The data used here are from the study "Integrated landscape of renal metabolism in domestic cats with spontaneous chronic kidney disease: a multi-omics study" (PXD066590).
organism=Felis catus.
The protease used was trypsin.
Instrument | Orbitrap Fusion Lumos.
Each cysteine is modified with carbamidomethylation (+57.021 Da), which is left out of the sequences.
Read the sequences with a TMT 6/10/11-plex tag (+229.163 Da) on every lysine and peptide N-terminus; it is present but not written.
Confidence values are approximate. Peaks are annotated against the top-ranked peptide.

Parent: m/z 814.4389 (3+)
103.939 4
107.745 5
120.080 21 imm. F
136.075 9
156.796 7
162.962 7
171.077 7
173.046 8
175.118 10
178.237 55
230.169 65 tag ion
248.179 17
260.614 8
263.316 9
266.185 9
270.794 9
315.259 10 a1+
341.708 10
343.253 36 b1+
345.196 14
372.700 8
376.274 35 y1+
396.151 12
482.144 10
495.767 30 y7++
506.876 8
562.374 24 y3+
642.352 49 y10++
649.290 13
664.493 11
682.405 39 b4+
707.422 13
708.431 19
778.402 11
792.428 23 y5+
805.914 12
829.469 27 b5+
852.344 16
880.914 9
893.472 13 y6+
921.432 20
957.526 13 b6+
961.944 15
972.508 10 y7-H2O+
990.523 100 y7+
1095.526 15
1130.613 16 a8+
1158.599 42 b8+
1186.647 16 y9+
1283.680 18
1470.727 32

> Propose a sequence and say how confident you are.
IPNQFQSNPPVPTDDSVK
Certainty: 0.99

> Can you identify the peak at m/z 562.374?
m/z: 562.374 | Ion: y3+ | Description: the last 3 residues (SVK), charge 1+